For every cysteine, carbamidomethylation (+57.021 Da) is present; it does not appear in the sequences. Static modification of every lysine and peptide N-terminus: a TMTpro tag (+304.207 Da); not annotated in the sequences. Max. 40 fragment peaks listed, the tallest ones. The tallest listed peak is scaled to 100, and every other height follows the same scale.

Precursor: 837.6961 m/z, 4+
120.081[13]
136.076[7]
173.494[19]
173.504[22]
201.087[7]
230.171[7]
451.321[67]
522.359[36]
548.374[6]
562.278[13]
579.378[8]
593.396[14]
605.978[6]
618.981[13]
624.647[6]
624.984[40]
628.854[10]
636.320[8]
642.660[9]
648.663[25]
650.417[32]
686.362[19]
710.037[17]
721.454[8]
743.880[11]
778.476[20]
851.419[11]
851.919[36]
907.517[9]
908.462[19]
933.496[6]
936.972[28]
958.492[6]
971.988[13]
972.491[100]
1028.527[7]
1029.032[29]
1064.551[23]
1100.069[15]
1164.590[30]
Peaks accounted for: 972.491 is b13^2; 451.321 is y1; 851.919 is b10^2; 522.359 is y2; 650.417 is y4; 1164.590 is b17^2; 1029.032 is b14^2; 936.972 is b12^2; 1064.551 is b15^2; 778.476 is y6; 908.462 is b11^2; 686.362 is b7^2; 1100.069 is b16^2; 593.396 is y3; 743.880 is b8^2; 628.854 is b6^2; 907.517 is y7; 721.454 is y5; 636.320 is b3; 201.087 is internal AE
Sequence: SEDSTKDDTDLGALAAEIEGAGAAK
Estimated confidence: 99%
Other possibilities: nothing close
Modifications: only the fixed ones
Explained intensity: 67%
Cleavages seen: 19 of 24
Organism: Mus musculus
Precursor neutral mass: 3346.755 Da

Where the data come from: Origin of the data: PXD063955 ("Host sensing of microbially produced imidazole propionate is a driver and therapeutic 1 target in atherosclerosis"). The sample material stems from Mus musculus. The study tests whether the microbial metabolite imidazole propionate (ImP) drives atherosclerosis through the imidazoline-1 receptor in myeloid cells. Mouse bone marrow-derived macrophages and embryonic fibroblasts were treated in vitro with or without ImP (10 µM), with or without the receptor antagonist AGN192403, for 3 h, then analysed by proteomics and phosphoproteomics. Digestion: trypsin. Acquisition: HCD on Orbitrap Fusion.